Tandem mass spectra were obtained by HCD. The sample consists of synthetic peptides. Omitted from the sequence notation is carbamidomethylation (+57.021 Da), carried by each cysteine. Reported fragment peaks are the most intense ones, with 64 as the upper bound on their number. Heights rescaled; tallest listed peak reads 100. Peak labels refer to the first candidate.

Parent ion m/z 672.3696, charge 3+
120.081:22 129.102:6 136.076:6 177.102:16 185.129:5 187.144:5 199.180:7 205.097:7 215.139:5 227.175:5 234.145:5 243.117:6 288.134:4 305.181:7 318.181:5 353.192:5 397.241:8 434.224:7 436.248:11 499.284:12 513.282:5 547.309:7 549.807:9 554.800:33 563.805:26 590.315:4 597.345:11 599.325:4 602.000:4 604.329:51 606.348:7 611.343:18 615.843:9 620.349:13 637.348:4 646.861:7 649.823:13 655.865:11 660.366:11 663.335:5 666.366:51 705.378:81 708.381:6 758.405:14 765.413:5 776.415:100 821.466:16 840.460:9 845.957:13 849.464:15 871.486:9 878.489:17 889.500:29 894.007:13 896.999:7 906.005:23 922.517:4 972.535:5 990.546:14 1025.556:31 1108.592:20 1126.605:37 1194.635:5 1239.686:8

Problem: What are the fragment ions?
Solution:
ion	m/z
y2+	234.145
y3+	305.181
y4+	434.224
y5+	547.309
y6+	604.329
y7+	705.378
y7++	353.192
y8+	776.415
y9+	889.500
y10+	990.546
y12+	1194.635
y16++	849.464
y17++	906.005
b2+	205.097
b3+	318.181
b5+	637.348
b6+	708.381
b7+	821.466
b8+	878.489
b9+	1025.556
b9++	513.282
b10+	1126.605
b10++	563.805
b11+	1239.686
b11++	620.349
b12++	655.865
y1-H2O+	129.102
y8-H2O+	758.405
y9-H2O+	871.486
y9-H2O++	436.248
y10-H2O+	972.535
y16-H2O++	840.460
y17-H2O++	896.999
b10-H2O+	1108.592
b10-H2O++	554.800
b11-H2O++	611.343
b12-H2O++	646.861
a2+	177.102
parent-H2O+++	666.366
internal-AL	185.129
internal-TL-CO	187.144
internal-TL	215.139
imm F	120.081
imm Y	136.076

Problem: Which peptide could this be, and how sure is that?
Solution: GFLYRALGFTLATGLEASK
Conf.: 99%

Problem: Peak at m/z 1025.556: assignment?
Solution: The peak at m/z 1025.556 is the ion b9+, which here means the first 9 residues (GFLYRALGF), charge 1+.